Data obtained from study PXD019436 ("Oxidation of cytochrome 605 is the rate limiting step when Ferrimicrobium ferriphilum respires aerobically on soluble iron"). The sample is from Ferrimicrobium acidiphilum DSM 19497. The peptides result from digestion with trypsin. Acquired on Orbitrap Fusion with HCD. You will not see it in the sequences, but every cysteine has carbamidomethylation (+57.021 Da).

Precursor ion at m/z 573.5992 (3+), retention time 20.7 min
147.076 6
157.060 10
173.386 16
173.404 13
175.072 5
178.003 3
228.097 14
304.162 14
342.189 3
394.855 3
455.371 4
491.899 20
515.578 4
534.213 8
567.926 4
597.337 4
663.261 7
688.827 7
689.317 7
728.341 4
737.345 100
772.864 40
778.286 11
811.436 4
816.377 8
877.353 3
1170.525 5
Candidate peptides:
1. SSAPTRLEVDEDDER: 99%
PTMs: none; Matched intensity: 81%; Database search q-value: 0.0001; Protein match: Aerobic cobaltochelatase subunit CobN (cobN, A0A0D8FQX3); Protein positions: 694-708; Neutral mass: 1717.776 Da; Residues the ladder does not order: P4-E8, E14-R15
Peak identities:
a2 147.08
b2-H2O 157.06
b2 175.07
b3-H2O 228.10
y2 304.16
y12^3+ 491.90
y13^3+ 515.58
y4 534.21
parent-NH3^3+ 567.93
PTRLE internal 597.34
y5 663.26
y12-H2O^2+ 728.34
y12^2+ 737.35
y13^2+ 772.86
y6 778.29
y14^2+ 816.38
y7 877.35